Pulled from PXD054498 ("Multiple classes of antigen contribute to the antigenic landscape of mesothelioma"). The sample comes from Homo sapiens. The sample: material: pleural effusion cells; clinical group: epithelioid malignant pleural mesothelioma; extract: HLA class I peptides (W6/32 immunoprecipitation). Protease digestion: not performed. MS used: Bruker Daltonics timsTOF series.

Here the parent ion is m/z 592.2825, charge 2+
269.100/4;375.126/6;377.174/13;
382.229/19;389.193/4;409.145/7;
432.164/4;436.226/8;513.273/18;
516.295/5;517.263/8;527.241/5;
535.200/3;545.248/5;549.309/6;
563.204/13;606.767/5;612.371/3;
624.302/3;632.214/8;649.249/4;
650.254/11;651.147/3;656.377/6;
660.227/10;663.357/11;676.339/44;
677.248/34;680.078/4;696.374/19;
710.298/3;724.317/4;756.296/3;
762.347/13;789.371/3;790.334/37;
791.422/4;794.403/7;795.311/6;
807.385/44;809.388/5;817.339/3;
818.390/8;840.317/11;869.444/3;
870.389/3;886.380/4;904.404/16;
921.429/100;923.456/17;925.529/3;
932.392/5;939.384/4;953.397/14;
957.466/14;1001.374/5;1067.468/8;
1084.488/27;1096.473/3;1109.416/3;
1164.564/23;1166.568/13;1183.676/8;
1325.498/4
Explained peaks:
y3: 382.229
y4: 513.273
y5: 676.339
y6: 807.385
y7: 921.429
y8: 1084.488
b3: 377.174
b7: 939.384
y7-NH3: 904.404
y8-NH3: 1067.468
int. YNM: 409.145
int. YMH: 432.164
int. YMHL: 545.248
int. MYMH: 563.204
Top candidate: VYNMYMHLI
Match confidence: 99%
Could also be: nothing close
Formula: C55H82N12O13S2
Monoisotopic mass: 1182.5566 Da
Precursor error: -5.2 ppm
Share of listed intensity explained: 45%
Bonds covered: 7 of 8
Precursor neutral mass: 1182.550 Da
Stretches of unproven order: none